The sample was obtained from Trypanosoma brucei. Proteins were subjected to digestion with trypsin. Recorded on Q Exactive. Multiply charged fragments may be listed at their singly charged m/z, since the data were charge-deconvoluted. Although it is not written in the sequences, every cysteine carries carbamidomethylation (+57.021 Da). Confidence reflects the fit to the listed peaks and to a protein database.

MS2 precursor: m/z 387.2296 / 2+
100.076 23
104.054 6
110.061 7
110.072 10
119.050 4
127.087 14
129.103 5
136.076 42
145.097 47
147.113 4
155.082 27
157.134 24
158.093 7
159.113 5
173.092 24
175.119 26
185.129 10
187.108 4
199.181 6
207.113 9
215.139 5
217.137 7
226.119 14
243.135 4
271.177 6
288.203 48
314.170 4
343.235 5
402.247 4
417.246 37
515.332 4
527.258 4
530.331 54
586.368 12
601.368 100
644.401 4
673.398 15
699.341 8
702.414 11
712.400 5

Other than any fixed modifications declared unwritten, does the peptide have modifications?
No, none to report.

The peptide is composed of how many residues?
A total of 7 residues.

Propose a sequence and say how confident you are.
ATAIEIR
Probability: 0.95
Competing matches: ATALELR, 0.05
The sequence fits with Ile and with Leu.

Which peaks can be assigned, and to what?
601.368 y5; 530.331 y4; 288.203 y2; 145.097 a2; 417.246 y3; 155.082 b2-H2O; 175.119 y1; 157.134 internal AI-CO; 173.092 b2; 226.119 b3-H2O; 702.414 y6; 185.129 internal AI; 158.093 y1-NH3; 271.177 y2-NH3; 215.139 internal IE-CO; 314.170 internal AIE; 243.135 internal IE